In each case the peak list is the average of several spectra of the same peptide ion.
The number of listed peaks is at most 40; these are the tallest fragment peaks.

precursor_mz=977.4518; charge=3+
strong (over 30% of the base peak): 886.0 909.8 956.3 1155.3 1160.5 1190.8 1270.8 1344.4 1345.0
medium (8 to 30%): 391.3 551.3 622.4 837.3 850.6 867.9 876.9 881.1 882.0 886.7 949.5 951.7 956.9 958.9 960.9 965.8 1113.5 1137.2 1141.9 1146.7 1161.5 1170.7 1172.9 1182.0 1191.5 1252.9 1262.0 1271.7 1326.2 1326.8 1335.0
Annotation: 391.3: y3; 551.3: y4; 622.4: y5; 850.6: y7; 1160.5: y9; 881.1: y14++; 909.8: y15++; 965.8: y16++; 1113.5: b10; 1170.7: b11; 886.0: b16++; 1155.3: b20++; 1190.8: b21++; 1270.8: b22++; 1344.4: b23++; 876.9: b16-H2O++; 1161.5: y9 isotope
Likeliest peptide: HISTGELDM[Oxidation]LGPFEQVYM[Oxidation]DIAC[Carbamidomethyl]FPK 0.90
Elemental formula: C130H196N30O41S3
Matched intensity: 60%
Cleavages seen: 9 of 24
Organism: Schizosaccharomyces pombe

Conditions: Organism(s): Schizosaccharomyces pombe. Peptides were fragmented with CID. MS2 resolution: low (0.5 m/z tolerance).